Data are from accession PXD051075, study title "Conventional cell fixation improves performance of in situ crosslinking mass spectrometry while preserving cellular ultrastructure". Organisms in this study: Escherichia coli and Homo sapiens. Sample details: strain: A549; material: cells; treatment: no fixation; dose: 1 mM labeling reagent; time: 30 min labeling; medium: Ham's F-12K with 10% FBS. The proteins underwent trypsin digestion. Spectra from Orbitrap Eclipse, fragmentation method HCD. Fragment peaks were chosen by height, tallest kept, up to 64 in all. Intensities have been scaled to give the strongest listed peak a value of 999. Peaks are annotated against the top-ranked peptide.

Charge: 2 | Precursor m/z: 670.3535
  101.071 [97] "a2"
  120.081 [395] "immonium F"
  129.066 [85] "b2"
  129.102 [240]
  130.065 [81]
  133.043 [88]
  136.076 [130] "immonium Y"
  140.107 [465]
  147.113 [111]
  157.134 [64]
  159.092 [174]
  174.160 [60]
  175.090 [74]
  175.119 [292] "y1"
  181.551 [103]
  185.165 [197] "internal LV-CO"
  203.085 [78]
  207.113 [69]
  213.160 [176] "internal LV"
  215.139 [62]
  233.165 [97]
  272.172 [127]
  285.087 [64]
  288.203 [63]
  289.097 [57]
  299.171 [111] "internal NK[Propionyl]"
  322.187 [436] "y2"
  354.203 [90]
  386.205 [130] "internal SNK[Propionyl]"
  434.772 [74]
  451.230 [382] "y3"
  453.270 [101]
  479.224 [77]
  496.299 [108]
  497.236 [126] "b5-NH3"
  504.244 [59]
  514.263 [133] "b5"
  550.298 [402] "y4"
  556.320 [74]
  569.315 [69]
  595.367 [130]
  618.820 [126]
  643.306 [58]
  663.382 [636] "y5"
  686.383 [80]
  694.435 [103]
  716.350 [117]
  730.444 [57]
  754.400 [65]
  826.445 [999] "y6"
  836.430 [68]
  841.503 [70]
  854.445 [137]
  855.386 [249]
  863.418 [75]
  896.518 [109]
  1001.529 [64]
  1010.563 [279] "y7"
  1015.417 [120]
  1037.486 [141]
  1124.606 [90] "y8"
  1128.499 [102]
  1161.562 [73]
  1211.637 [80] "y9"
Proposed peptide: GASNK[Propionyl]YLVEFR [90%]
PTMs: propionylation on K5
Formula: C61H94N16O18
Theoretical neutral mass: 1338.6932 Da
Precursor mass error: -0.6 ppm
Intensity explained: 53%
Backbone bonds with an ion: 9 of 10
Protein: Proteasomal ubiquitin receptor ADRM1 (ADRM1, Q16186)
Species: Homo sapiens
Residues the ladder does not order: G1-A2